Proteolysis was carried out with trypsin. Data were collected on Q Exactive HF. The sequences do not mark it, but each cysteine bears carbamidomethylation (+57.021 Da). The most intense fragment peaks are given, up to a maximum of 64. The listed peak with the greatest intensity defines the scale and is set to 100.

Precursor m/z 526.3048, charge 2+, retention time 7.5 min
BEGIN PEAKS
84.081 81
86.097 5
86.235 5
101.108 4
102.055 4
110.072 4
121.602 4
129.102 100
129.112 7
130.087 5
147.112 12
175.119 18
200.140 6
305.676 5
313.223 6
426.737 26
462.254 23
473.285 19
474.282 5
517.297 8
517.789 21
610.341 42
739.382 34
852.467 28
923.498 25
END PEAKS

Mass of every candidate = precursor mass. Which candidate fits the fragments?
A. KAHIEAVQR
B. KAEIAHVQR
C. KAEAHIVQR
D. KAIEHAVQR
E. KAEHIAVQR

KAIEHAVQR, listed as D. Matching the b and y ions to the spectrum gives 7 for A, 8 for B, 6 for C, 11 for D and 7 for E.

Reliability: 99%
Annotation:
84.08 immonium K-NH3
86.10 immonium L/I
101.11 a1
102.06 immonium E
110.07 immonium H
129.11 immonium R
175.12 y1
200.14 b2
305.68 y5^2
313.22 b3
426.74 y7^2
462.25 y8^2
473.29 y4
517.30 prec-H2O^2
517.79 prec-NH3^2
610.34 y5
739.38 y6
852.47 y7
923.50 y8